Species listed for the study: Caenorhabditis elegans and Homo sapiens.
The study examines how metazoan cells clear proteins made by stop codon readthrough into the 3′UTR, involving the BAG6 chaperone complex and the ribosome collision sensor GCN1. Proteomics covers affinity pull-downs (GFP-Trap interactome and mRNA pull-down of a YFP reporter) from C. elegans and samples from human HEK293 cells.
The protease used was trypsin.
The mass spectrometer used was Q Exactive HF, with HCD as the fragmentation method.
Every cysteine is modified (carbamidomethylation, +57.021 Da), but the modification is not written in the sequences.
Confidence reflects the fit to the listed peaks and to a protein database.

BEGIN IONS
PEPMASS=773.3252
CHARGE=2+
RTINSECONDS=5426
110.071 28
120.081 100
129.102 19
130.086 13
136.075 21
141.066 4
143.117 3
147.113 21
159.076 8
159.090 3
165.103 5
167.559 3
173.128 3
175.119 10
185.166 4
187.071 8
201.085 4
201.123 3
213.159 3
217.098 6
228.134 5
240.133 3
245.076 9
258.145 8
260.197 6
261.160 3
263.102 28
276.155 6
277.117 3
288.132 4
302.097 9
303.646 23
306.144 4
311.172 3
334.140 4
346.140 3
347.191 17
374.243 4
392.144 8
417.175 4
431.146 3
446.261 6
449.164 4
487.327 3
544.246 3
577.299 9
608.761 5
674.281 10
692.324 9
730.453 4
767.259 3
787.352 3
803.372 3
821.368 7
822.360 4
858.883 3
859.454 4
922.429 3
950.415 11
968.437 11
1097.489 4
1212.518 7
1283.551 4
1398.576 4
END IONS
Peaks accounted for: immonium F = 120.08, y1-H2O+ = 129.10, y1-NH3+ = 130.09, y1+ = 147.11, internal-N[+0.9840]A-CO = 159.08, internal-N[+0.9840]A = 187.07, internal-AE = 201.09, internal-DE = 245.08, y2-H2O+ = 258.15, b2+ = 263.10, y2+ = 276.16, internal-EF = 277.12, internal-N[+0.9840]AD = 302.10, a3+ = 306.14, b3+ = 334.14, internal-DMV = 346.14, y3+ = 347.19, internal-DEF = 392.14, y4+ = 446.26, b4+ = 449.16, y5+ = 577.30, y6+ = 692.32, y7-H2O+ = 803.37, y7+ = 821.37, y8-H2O+ = 950.42, y8+ = 968.44, y9+ = 1097.49, y10+ = 1212.52, y11+ = 1283.55, y12+ = 1398.58
Candidate: FN[+0.9840]ADEFEDMVAEK, probability 99%
Mods: deamidation on N2
Calculated mass: 1544.6341 Da
Precursor error: +1.1 ppm
Matched intensity: 64%
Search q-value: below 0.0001
Organism: Homo sapiens
Order taken from the database: none